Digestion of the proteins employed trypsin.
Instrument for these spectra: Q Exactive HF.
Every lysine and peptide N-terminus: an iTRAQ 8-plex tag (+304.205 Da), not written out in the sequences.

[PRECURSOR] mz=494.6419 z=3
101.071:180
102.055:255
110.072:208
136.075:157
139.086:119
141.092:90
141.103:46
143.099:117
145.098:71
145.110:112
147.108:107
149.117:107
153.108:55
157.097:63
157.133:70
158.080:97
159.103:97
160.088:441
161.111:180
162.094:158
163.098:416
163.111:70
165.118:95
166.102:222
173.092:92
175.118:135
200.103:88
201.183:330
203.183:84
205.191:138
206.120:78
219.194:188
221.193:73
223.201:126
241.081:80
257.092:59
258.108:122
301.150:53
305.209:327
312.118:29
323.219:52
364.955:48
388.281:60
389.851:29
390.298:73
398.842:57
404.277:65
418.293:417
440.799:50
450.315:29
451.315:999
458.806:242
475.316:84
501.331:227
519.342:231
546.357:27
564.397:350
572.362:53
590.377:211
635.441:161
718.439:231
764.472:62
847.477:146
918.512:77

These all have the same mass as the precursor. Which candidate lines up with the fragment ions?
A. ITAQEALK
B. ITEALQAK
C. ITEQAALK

A, which is ITAQEALK.

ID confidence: 0.98
What each peak is: 451.315 is y1, 564.397 is y2, 764.472 is y4, 418.293 is b1, 519.342 is b2, 590.377 is b3, 718.439 is b4, 847.477 is b5, 918.512 is b6, 501.331 is b2-H2O, 572.362 is b3-H2O, 390.298 is a1, 301.150 is internal TAQ, 101.071 is immonium Q, 102.055 is immonium E, 305.209 is intact tag